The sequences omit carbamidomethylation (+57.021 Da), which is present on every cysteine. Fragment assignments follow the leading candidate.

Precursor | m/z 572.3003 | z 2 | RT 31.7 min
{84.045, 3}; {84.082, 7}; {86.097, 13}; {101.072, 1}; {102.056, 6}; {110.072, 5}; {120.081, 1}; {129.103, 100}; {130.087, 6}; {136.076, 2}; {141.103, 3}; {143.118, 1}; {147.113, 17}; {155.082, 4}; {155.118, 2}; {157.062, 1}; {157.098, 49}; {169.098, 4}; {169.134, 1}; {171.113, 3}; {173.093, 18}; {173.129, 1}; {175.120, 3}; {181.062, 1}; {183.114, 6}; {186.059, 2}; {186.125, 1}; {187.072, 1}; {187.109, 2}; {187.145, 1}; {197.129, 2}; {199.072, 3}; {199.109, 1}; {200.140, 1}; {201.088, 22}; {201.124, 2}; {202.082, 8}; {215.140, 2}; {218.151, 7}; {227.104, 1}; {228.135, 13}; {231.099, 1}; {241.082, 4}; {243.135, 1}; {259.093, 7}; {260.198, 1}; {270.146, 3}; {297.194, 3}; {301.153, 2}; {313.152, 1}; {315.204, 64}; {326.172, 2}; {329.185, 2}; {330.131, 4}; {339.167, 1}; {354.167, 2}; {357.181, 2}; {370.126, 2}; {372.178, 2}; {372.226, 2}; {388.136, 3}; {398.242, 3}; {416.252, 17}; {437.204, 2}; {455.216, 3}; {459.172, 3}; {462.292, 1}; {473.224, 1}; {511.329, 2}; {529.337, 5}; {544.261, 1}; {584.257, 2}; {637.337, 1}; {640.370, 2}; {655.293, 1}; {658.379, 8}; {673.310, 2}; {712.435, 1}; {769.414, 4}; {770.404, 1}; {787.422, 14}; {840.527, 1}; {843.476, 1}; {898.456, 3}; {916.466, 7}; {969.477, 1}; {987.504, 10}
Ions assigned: y1 +K = 147.113, y2 +A = 218.151, y3 +P = 315.204, y4 +T = 416.252, y5 +L = 529.337, y6 +E = 658.379, y7 +E = 787.422, y8 +E = 916.466, y9 +A = 987.504, b2 +GV = 157.098, b3 +A = 228.135, b4 +E = 357.181, y1-NH3 = 130.087, y2-NH3 = 201.124, y3-H2O = 297.194, y4-H2O = 398.242, y5-H2O = 511.329, y6-H2O = 640.370, y7-H2O = 769.414, y8-H2O = 898.456, b4-H2O = 339.167, a2 = 129.103, a3 = 200.140, a4 = 329.185, internal PA-CO = 141.103, internal VA-CO = 143.118, internal PA = 169.098, internal VA = 171.113, internal AE-CO = 173.093, internal LT-CO = 187.145, internal LT-H2O = 197.129, internal TP = 199.109, internal AE = 201.088, internal LT = 215.140, internal EE-CO = 231.099, internal EE-H2O = 241.082, internal EL = 243.135, internal EE = 259.093, internal TPA = 270.146, internal AEE = 330.131, internal EEL-H2O = 354.167, internal EEE-H2O = 370.126, internal EEL = 372.178, internal EEE = 388.136, internal AEEE = 459.172, internal EELT = 473.224, immonium E-H2O = 84.045, immonium K-NH3 = 84.082, immonium L/I = 86.097, immonium E = 102.056
Best hit: GVAEEELTPAK
Confidence: 99%
Modified residues: none; Molecular formula: C49H82N12O19; Calculated mass: 1142.5819 Da; Mass error: +3.6 ppm; Matched intensity: 86%; Bond coverage: 9 of 10; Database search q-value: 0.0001; Protein's organism: Kuenenia stuttgartiensis; Precursor neutral mass: 1142.586 Da; Order taken from the database: G1-V2

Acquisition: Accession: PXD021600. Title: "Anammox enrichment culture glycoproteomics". The study covers Candidatus Kuenenia stuttgartensis and Candidatus Brocadia sapporoensis. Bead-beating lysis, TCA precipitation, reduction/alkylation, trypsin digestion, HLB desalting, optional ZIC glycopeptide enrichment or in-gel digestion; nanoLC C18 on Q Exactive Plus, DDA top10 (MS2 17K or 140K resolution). Experimental condition: material: enrichment culture biomass. Enzyme: trypsin. Fragmentation method: HCD.